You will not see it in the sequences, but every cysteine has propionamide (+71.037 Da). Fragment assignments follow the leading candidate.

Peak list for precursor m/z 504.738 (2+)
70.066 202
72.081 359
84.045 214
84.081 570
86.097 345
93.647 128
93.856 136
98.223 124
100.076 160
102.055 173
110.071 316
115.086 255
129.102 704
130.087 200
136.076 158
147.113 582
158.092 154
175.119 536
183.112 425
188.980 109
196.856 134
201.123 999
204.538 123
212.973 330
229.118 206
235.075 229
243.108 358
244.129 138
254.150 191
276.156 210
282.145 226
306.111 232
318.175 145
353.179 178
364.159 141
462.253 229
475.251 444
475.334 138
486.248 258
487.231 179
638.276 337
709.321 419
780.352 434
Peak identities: {"y1 +K": 147.113, "y2 +E": 276.156, "y4 +AQ": 475.251, "y5 +M(+31.99)": 638.276, "y6 +A": 709.321, "y7 +A": 780.352, "b2 +EV": 229.118, "y1-H2O": 129.102, "y1-NH3": 130.087, "b3-H2O": 282.145, "b4-H2O": 353.179, "a1": 102.055, "a2": 201.123, "AAM(+31.99) internal": 306.111, "imm. V": 72.081, "imm. E-H2O": 84.045, "imm. K-NH3": 84.081}
Ranking:
#1 EVAAM(+31.99)AQEK (90%)
Elemental formula: C40H69N11O17S
Calculated monoisotopic mass: 1007.4594 Da
Matched intensity: 53%
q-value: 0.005
Source protein: 2-oxoisovalerate dehydrogenase subunit beta, mitochondrial (BCKDHB, P21839)
Taxon: Bos taurus
Measured neutral mass: 1007.461 Da
Order not fixed by the main ion series: E1-V2, A6-Q7

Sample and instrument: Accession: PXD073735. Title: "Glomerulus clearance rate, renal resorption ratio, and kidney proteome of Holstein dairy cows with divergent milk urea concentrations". The sample derives from Bos taurus. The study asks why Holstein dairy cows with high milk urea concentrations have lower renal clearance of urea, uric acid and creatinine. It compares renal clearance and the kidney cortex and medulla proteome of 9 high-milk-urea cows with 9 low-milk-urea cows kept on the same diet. Conditions of this sample: strain: German Holstein; material: kidney cortex and medulla; medium: total mixed ration, 15% crude protein. Protease for the digest: trypsin. Analysis was carried out on Q Exactive HF.